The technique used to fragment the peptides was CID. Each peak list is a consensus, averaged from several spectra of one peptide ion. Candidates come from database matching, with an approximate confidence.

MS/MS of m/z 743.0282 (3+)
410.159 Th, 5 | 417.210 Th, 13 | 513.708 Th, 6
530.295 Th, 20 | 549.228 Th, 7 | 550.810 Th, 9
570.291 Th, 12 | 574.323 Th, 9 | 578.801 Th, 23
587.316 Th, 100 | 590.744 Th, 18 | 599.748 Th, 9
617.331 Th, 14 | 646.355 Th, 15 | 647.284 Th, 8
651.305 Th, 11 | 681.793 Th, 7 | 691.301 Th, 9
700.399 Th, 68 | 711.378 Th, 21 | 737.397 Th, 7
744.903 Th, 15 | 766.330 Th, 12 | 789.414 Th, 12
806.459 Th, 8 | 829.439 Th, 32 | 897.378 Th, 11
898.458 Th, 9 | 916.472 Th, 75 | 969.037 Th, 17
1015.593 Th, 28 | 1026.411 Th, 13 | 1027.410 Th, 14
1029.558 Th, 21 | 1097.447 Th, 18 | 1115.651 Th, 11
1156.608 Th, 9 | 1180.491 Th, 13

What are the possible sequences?
- VFFEQDMEATLSELGIQNR, 99%

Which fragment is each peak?
y3 (417.210), y4 (530.295), y5 (587.316), y6 (700.399), y7 (829.439), y8 (916.472), y9 (1029.558), b5 (651.305), b6 (766.330), b7 (897.378), b8 (1026.411), b9 (1097.447), y5-NH3 (570.291), y8-H2O (898.458), b10-H2O (1180.491), b8 M+1 (1027.410)

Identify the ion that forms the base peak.
What appears at m/z 587.316 is y5, namely the last 5 residues (GIQNR), charge 1+.